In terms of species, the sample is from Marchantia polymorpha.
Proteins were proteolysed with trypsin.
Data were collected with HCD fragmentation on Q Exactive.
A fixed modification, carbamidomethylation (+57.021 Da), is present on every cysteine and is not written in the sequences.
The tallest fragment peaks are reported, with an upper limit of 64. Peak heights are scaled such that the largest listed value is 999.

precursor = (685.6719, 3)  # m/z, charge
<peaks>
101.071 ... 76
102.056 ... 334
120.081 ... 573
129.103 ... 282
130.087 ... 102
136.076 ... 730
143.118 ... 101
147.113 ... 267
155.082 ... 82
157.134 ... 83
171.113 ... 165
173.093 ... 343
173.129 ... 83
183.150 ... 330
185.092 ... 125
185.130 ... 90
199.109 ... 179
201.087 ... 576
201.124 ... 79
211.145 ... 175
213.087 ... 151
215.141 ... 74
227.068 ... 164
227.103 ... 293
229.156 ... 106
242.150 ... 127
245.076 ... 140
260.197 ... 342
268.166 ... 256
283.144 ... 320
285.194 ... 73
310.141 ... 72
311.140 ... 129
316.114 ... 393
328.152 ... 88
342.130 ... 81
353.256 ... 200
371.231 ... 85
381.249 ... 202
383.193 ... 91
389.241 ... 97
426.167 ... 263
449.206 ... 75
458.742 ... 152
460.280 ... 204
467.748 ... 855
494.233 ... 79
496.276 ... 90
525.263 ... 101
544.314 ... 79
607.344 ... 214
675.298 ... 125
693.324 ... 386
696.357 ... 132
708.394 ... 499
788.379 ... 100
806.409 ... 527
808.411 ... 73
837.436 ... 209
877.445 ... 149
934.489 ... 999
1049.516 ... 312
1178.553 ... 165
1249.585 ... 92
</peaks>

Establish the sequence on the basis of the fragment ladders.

The precursor ion (m/z 685.6719, charge 3+) has a neutral mass of 2053.994 Da.

y-ion series, C-terminus onward, starting at 19.018 (water plus a proton):
y1 147.113: +128.095 = K
y2 260.197: +113.084 = L/I
y3 389.241: +129.044 = E
y4 460.280: +71.039 = A
y5 607.344: +147.064 = F
y6 708.394: +101.050 = T
y7 837.436: +129.042 = E
y8 934.489: +97.053 = P
y9 1049.516: +115.027 = D
y10 1178.553: +129.037 = E
y11 1249.585: +71.032 = A
From the last y ion to the whole peptide (MH+): 805.42 = a gap that this step does not resolve

From the N-terminus, the b series, with one proton (1.007) as its origin:
b2 311.140: +310.133 = a gap, perhaps F + Y
b3 426.167: +115.027 = D
b ion 693.324: +267.157 = a gap that this step does not resolve
b ion 806.409: +113.085 = L/I
b ion 877.445: +71.036 = A

Together the steps give [310.133]D[267.157]LAEDPETFAELK, with each open stretch written as its mass. L = Leu or Ile.

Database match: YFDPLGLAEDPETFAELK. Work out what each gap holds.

YF weighs 310.132, for the gap of 310.133.
PLG weighs 267.158, for the gap of 267.157.
Peptide mass: 2053.988 Da (calculated).

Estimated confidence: very high, 99%
Peak assignments: 147.113 (y1), 260.197 (y2), 389.241 (y3), 460.280 (y4), 607.344 (y5), 708.394 (y6), 837.436 (y7), 934.489 (y8), 467.748 (y8(2+)), 1049.516 (y9), 525.263 (y9(2+)), 1178.553 (y10), 1249.585 (y11), 311.140 (b2), 426.167 (b3), 693.324 (b6), 806.409 (b7), 877.445 (b8), 129.103 (y1-H2O), 130.087 (y1-NH3), 371.231 (y3-H2O), 458.742 (y8-H2O(2+)), 283.144 (a2), 143.118 (internal LG-CO), 157.134 (internal LA-CO), 171.113 (internal LG), 173.093 (internal AE-CO), 183.150 (internal PL-CO), 185.092 (internal DP-CO), 185.130 (internal LA), 199.109 (internal PE-CO), 201.087 (internal AE), 211.145 (internal PL), 213.087 (internal DP), 227.068 (internal ED-H2O), 227.103 (internal PE), 242.150 (internal GLA), 245.076 (internal ED), 268.166 (internal PLG), 310.141 (internal PET-H2O), 316.114 (internal AED), 328.152 (internal PET), 342.130 (internal EDP), 381.249 (internal PLGL), 383.193 (internal DPLG), 449.206 (internal ETFA), 675.298 (internal PETFAE), 102.056 (Imm-E), 120.081 (Imm-F), 136.076 (Imm-Y)